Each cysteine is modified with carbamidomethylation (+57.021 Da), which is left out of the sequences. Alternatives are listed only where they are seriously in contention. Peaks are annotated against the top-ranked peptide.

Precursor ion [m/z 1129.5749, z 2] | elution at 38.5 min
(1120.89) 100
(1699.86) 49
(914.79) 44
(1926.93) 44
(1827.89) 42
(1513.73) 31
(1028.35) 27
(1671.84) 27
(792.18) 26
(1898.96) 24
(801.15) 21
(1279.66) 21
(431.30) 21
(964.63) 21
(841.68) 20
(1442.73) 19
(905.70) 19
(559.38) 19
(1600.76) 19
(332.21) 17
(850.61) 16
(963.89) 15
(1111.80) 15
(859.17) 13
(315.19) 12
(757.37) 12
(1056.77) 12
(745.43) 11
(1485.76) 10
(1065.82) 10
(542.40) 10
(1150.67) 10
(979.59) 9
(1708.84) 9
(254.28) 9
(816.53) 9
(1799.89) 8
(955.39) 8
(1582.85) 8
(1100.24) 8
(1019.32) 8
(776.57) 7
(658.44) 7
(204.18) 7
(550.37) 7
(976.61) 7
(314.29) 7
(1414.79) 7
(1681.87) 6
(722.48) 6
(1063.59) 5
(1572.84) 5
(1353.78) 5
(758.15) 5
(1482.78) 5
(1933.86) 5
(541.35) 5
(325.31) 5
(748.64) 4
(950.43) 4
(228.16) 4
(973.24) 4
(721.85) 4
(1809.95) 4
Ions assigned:
1120.89	precursor-H2O^2
1699.86	b16
914.79	b17^2
1926.93	b18
1827.89	b17
1513.73	b14
1671.84	a16
1898.96	a18
801.15	b15^2
1279.66	b12
431.30	y4
1442.73	b13
905.70	b8 or b17-H2O^2
559.38	y5
1600.76	b15
332.21	y3
850.61	b16^2
315.19	y3-NH3
757.37	b14^2
1056.77	b20^2
745.43	y7
1485.76	a14
542.40	y5-NH3
1150.67	b11
979.59	y9
1708.84	y16
254.28	b2
816.53	y8
1799.89	a17
1582.85	b15-H2O
776.57	b7
658.44	y6
204.18	y2
550.37	b5
976.61	b9
314.29	y3-H2O
1414.79	a13
1681.87	b16-H2O
1063.59	b10
1572.84	a15
1353.78	y13
1482.78	y14
1933.86	y18
541.35	y5-H2O
325.31	b3
721.85	b13^2
1809.95	b17-H2O
Possible identities:
* RPAPKPEEASSEYASVQVQGK - 99%
Mods: none | Precursor mass error: +0.6 ppm | Share of listed intensity explained: 79% | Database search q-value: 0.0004 | Protein: Tyrosine-protein phosphatase non-receptor type substrate 1-like (LOC110086039, A0ABM5G532) | Species: Pogona vitticeps | Neutral mass: 2257.135 Da | Residues the ladder does not order: R1-P2, P4-K5, P6-E7

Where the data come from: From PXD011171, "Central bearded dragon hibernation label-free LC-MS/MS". Sample: Pogona vitticeps. Enzymatic digestion was performed using trypsin. The measurements were made on Orbitrap Fusion Lumos. Fragment m/z values are accurate only to about 0.5.